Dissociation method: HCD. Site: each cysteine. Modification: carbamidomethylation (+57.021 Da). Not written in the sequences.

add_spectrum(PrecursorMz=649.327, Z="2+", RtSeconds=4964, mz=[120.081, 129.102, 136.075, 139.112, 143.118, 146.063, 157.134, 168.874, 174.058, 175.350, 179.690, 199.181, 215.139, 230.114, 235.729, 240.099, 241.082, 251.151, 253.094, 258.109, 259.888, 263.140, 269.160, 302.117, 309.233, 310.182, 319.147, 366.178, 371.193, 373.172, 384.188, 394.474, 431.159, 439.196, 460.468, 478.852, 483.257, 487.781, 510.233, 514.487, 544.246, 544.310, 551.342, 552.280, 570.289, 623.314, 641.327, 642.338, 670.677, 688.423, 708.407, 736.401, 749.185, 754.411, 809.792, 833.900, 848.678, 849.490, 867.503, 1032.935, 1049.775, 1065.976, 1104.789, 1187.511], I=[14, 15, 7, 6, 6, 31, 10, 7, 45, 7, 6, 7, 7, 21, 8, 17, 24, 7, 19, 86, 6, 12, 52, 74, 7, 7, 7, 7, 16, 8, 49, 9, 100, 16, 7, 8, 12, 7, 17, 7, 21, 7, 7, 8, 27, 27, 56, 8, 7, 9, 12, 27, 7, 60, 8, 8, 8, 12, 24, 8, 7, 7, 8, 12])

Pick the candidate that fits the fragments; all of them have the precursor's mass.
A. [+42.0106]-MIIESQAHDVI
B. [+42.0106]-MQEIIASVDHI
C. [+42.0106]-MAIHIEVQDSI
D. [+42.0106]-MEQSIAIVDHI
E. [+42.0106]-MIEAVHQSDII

B: [+42.0106]-MQEIIASVDHI. b and y ion matches: 2 for A, 11 for B, 1 for C, 6 for D and 1 for E.

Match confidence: confident
Annotated peaks:
y2 +HI	269.16
y3 +D	384.19
y4 +V	483.26
y5 +S	570.29
y6 +A	641.33
y7 +I	754.41
y8 +I	867.50
b1 +[+42.0106]-M	174.06
b2 +Q	302.12
b3 +E	431.16
b4 +I	544.25
y2-H2O	251.15
y3-H2O	366.18
y5-H2O	552.28
y6-H2O	623.31
y7-H2O	736.40
y8-H2O	849.49
a1	146.06
internal-QE-CO	230.11
internal-QE-H2O	240.10
internal-DH	253.09
internal-QE	258.11
internal-QEI	371.19
internal-ASVD	373.17
internal-SVDH	439.20